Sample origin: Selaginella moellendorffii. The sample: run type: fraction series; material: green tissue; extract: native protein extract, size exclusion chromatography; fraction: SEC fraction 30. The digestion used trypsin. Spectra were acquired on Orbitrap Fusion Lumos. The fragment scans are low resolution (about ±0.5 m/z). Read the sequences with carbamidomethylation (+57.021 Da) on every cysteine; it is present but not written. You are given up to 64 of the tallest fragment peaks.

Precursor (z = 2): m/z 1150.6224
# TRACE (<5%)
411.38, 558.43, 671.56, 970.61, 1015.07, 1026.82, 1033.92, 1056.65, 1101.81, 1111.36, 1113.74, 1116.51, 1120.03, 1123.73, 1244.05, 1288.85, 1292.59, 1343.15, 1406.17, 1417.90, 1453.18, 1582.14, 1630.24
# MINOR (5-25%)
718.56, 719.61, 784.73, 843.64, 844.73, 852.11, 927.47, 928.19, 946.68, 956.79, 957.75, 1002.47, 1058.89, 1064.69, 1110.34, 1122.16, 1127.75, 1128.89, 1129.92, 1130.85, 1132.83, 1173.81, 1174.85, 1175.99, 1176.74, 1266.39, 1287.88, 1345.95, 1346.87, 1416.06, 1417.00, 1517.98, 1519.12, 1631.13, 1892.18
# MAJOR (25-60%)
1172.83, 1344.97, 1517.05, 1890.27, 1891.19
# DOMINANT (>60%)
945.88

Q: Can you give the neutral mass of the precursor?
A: 2299.230 Da. Working: subtract the proton mass 1.00728 from the m/z, then multiply by 2.

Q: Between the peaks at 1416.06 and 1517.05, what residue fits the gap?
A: That is a gap of 100.99, so it matches threonine (T) (residue mass 101.05).

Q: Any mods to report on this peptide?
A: No modification to report.

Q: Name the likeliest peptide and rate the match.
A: IALIPYITAGDPNLETTADALK (confidence 99%)

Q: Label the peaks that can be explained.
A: y(7) at 719.61; y(11) at 1172.83; y(12) at 1287.88; y(13) at 1344.97; y(14) at 1416.06; y(15) at 1517.05; y(18) at 1890.27; y(18)^2+ at 945.88; y(19)^2+ at 1002.47; b(6) at 671.56; b(7) at 784.73; b(9) at 956.79; b(11) at 1128.89; b(14) at 1453.18; b(15) at 1582.14; b(9) iso1 at 957.75; b(11) iso1 at 1129.92; y(11) iso1 at 1173.81; y(12) iso1 at 1288.85; y(13) iso1 at 1345.95; y(14) iso1 at 1417.00; y(15) iso1 at 1517.98; y(18) iso1 at 1891.19

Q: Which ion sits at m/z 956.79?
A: At m/z 956.79 the ion is b(9), which denotes the first 9 residues (IALIPYITA), charge 1+.

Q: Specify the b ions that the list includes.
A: b6, b7, b9, b11, b14 and b15.

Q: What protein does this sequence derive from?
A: Uncharacterized protein (SELMODRAFT_270960, D8RMI6), residues 56 to 77 (not unique: other genes encoding it, 1).

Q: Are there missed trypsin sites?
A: No site was missed.